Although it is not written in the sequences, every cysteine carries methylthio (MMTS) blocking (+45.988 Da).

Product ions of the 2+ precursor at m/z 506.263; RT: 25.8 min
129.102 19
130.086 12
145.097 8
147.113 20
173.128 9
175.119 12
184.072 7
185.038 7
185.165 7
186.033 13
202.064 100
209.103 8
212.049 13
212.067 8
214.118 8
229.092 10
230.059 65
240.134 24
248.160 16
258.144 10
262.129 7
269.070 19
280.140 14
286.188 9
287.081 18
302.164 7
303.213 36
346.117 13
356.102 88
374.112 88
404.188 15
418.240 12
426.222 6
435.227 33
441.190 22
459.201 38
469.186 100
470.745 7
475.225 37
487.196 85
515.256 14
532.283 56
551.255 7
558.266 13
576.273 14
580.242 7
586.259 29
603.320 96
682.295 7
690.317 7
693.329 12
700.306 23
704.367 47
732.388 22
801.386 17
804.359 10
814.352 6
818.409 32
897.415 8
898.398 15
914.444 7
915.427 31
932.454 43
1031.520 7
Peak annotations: y1+ +K (147.113); y2+ +T (248.160); y7+ (732.388); y8++ +H (435.227); y9++ +A (470.745); b3+ +AAH (280.140); b6+ +ADN (580.242); b7+ +L (693.329); y1-H2O+ (129.102); y1-NH3+ (130.086); y8-H2O++ (426.222); b3-H2O+ (262.129)
Interpretation: AAHADNLATK 90%
Modifications: none | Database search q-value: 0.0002 | Source protein: Dihydrolipoyl dehydrogenase (AXG93_369s1030, A0A176VSI1) | Taxon: Marchantia polymorpha | Cleavage: one end was not made by the enzyme

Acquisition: Sample source (organism): Marchantia polymorpha. Proteins were subjected to digestion with trypsin. These are HCD spectra acquired on Orbitrap Exploris 480.